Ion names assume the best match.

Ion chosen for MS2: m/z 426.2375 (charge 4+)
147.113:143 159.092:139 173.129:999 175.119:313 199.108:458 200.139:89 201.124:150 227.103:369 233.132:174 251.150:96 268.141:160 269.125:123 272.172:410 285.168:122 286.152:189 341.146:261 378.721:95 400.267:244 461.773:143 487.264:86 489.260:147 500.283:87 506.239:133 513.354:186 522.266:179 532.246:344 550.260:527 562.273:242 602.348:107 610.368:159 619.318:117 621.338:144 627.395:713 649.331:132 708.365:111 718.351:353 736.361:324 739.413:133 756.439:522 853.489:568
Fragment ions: int. TV-CO (173.129), y1 (175.119), int. PE-CO (199.108), int. TV (201.124), int. PE (227.103), b2-H2O (268.141), b2-NH3 (269.125), y2 (272.172), y7+++ (285.168), b2 (286.152), int. PEN (341.146), y6++ (378.721), y3 (400.267), y4 (513.354), a4 (522.266), b4 (550.260), y5-NH3 (610.368), a5 (621.338), y5 (627.395), b5 (649.331), a6 (708.365), b6-H2O (718.351), b6 (736.361), y6-NH3 (739.413), y6 (756.439), y7 (853.489)
Putative peptide: ERYTVSIPENLKPR
Est. probability: 0.99
Formula: C75H124N22O23
Precursor error: -0.0 ppm
Share of listed intensity explained: 80%
Protein's organism: Equus caballus
Neutral mass: 1700.921 Da
Residues whose order the peaks leave open: E1-R2, Y3-T4

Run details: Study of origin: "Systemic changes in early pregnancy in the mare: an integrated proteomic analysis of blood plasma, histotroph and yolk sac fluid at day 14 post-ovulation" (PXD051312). The sample comes from Equus caballus. Proteins were proteolysed with trypsin. How were the ions fragmented? By HCD.